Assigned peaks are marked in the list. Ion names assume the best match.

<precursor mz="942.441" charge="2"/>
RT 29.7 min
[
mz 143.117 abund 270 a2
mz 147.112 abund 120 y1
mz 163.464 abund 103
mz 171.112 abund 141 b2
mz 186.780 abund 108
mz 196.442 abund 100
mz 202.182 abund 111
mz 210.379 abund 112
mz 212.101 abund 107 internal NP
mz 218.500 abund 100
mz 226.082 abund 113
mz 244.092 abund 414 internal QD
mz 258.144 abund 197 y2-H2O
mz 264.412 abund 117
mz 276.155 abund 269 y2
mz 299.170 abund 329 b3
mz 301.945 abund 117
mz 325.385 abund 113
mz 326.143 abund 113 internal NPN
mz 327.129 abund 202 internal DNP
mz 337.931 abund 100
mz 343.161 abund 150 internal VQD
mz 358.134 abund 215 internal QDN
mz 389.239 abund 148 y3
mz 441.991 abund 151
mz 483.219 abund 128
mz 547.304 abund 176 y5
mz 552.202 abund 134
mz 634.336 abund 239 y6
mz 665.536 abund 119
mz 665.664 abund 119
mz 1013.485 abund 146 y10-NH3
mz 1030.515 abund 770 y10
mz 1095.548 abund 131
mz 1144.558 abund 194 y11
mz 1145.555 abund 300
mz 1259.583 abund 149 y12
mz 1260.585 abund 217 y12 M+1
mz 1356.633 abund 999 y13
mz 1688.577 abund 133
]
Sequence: AVQDNPDNPNNASSAIEK [99%]
Formula: C76H122N24O32
Calculated mass: 1882.8657 Da
Bond coverage: 11 of 17
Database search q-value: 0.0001
Protein: Niban apoptosis regulator 1a (niban1a, A0A671URX7)
Residues: 454-471
Protein's organism: Sparus aurata

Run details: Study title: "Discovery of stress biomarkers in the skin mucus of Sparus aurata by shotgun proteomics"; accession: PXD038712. Origin (species): Sparus aurata. Conditions of this sample: material: skin mucus; treatment: hypoxia. The sample was digested using trypsin. What were the spectra measured on? Q Exactive.